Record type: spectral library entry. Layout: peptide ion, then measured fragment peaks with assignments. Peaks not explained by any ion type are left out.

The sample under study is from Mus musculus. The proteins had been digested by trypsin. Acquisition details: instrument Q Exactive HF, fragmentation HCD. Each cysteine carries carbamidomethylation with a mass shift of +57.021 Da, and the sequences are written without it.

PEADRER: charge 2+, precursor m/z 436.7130
175.118	100	y1
199.107	54	a2
227.101	34	b2
304.160	11	y2
323.665	76	y5²⁺
388.185	16	y6²⁺
413.165	17	b4
427.708	20	precursor-H2O²⁺
428.199	58	precursor-NH3²⁺
443.232	9	y3-NH3
460.261	21	y3
558.264	10	y4-NH3
569.268	8	b5
629.297	44	y5-NH3
646.324	13	y5
670.313	14	a6
698.311	17	b6
757.356	10	y6-H2O
758.340	53	y6-NH3
775.363	14	y6
P(correct): 95%

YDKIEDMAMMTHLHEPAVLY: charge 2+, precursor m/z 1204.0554
136.075	25	immonium Y
141.102	10	int PA-CO
169.096	54	int PA
185.164	10	int VL-CO
213.159	15	int VL
244.128	35	int DK
251.101	8	a2
267.107	19	int HE
268.164	100	int PAV
279.096	12	b2
295.163	16	y2
379.196	19	a3
380.192	13	int LHE
381.248	43	int PAVL
389.181	19	b3-H2O
397.207	8	int EPAV
407.190	58	b3
486.254	11	int DKIE
492.279	18	a4
502.264	41	b4-H2O
517.250	14	int HLHE
520.274	95	b4
562.321	85	y5
649.317	42	b5
691.362	9	y6
764.345	45	b6
828.422	35	y7
858.878	14	b14²⁺
895.381	21	b7
923.399	45	b15²⁺
941.508	12	y8
966.421	23	b8
971.926	10	b16²⁺
1007.443	48	b17²⁺
1047.975	8	b18-H2O²⁺
1048.471	18	b18-NH3²⁺
1056.977	50	b18²⁺
1065.007	8	y18²⁺
1078.565	21	y9
1097.460	17	b9
1113.518	30	b19²⁺
1179.614	22	y10
1195.550	8	precursor-NH3²⁺
1228.500	12	b10
1310.663	18	y11
1329.542	10	b11
1441.692	24	y12
1466.612	19	b12
1512.727	28	y13
1579.688	26	b13
1643.766	23	y14
1716.746	23	b14
1758.794	23	y15
1817.793	8	a15
1845.790	49	b15
1887.838	30	y16
2000.912	13	y17
P(correct): 99%

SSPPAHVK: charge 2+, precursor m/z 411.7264
129.102	65	y1-H2O
130.086	45	y1-NH3
147.076	24	a2
147.112	100	y1
175.070	13	b2
324.694	48	y6²⁺
383.239	5	y3
403.208	9	precursor-NH3²⁺
454.275	5	y4
551.328	31	y5
648.382	27	y6
P(correct): 98%

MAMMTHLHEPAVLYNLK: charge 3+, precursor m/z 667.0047
129.102	42	y1-H2O
130.086	20	y1-NH3
136.075	100	immonium Y
147.112	39	y1
175.089	46	a2
203.084	33	b2
260.195	11	y2
268.164	6	int PAV
334.124	7	b3
374.238	10	y3
391.196	6	int LYN
459.275	6	y8²⁺
537.301	10	y4
650.386	13	y5
749.454	8	y6
767.922	5	y13²⁺
820.491	6	y7
824.430	5	y14-H2O²⁺
833.441	6	y14²⁺
898.960	10	y15²⁺
917.542	26	y8
934.479	9	y16²⁺
1046.585	7	y9
1183.642	13	y10
P(correct): 99%